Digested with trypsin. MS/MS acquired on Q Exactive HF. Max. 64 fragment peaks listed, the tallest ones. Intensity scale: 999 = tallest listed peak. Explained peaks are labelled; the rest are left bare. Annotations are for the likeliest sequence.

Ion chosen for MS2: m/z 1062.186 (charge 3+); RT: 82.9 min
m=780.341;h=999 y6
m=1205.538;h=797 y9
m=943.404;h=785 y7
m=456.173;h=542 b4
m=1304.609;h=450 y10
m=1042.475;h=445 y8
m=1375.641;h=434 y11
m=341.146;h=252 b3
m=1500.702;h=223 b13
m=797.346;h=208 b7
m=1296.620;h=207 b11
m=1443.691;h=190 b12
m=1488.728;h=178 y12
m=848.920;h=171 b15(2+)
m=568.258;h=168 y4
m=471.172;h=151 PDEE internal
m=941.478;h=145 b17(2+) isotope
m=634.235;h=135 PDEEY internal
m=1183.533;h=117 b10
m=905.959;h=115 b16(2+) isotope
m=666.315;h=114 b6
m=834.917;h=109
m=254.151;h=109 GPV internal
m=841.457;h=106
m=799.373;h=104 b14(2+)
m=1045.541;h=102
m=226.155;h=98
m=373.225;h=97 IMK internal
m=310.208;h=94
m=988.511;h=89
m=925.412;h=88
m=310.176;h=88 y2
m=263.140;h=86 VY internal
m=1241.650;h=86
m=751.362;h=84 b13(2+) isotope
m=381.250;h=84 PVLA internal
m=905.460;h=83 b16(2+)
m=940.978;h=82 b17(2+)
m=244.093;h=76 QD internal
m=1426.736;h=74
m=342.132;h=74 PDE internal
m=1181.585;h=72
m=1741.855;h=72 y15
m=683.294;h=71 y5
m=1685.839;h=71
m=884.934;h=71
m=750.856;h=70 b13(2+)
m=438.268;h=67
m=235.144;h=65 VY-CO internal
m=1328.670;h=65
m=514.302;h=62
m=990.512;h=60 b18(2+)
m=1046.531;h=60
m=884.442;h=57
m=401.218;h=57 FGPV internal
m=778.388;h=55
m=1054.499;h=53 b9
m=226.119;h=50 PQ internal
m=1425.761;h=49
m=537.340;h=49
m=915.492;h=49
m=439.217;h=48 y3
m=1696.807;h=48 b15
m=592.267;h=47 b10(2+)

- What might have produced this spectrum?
  DPQDPIMKEEIFGPVLAVYVYPDEEYK (99%)

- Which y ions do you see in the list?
  y2, y3, y4, y5, y6, y7, y8, y9, y10, y11, y12 and y15.

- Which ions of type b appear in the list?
  b3, b4, b6, b7, b9, b10, b11, b12, b13, b14, b15, b16, b17 and b18.